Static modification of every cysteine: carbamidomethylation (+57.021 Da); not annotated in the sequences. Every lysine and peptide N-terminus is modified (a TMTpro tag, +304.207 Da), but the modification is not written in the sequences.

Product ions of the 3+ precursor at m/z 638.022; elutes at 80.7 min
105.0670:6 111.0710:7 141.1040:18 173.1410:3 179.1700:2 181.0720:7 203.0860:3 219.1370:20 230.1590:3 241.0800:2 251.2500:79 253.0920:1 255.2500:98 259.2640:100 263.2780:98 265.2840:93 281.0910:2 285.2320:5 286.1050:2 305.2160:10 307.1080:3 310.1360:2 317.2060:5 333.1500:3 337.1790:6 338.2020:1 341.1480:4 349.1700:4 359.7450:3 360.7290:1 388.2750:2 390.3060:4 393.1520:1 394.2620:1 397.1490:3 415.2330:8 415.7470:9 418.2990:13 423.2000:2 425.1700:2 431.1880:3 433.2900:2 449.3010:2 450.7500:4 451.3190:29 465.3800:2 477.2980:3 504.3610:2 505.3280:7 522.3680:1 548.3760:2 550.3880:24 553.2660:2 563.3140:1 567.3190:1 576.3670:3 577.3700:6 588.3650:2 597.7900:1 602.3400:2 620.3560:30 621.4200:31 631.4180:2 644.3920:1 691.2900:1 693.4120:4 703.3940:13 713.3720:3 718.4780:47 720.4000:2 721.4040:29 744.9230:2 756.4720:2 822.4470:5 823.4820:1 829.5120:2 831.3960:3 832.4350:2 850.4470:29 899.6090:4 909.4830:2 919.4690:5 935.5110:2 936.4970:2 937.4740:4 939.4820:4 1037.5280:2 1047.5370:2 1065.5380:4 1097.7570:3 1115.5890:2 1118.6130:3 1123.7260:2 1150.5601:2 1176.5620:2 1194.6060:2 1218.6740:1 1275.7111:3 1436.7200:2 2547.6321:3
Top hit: ISDTESQEPAVK (secure, 99%)
Elemental formula: C70[13C]14H140N16[15N]4O29
Calculated mass: 1911.0446 Da
Explained intensity: 31%
Bond coverage: 11 of 11
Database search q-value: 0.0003
Observed mass: 1911.044 Da
Order taken from the database: none
Peak identities: 305.2160 whole tag | 359.7450 y4++ | 390.3060 a1 | 415.7470 y5-NH3++ | 418.2990 b1 | 451.3190 y1 | 505.3280 b2 | 550.3880 y2 | 602.3400 b3-H2O | 620.3560 b3 | 621.4200 y3 | 693.4120 a4 | 703.3940 b4-H2O | 718.4780 y4 | 721.4040 b4 | 822.4470 a5 | 829.5120 y5-H2O | 832.4350 b5-H2O | 850.4470 b5 | 909.4830 a6 | 919.4690 b6-H2O | 937.4740 b6 | 1065.5380 b7 | 1176.5620 b8-H2O

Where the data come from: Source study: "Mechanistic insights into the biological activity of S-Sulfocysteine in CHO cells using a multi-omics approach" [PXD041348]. The sample derives from Cricetulus griseus. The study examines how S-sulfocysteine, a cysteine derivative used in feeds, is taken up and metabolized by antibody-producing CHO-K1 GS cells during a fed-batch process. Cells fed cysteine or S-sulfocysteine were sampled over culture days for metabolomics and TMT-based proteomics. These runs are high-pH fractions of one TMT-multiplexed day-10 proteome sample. Conditions of this sample: run type: fraction series; strain: CHO-K1 GS; material: cells; extract: tryptic peptides, high pH reversed-phase fraction; fraction: fraction 1. Proteolysis: trypsin. Instrument used: timsTOF Pro.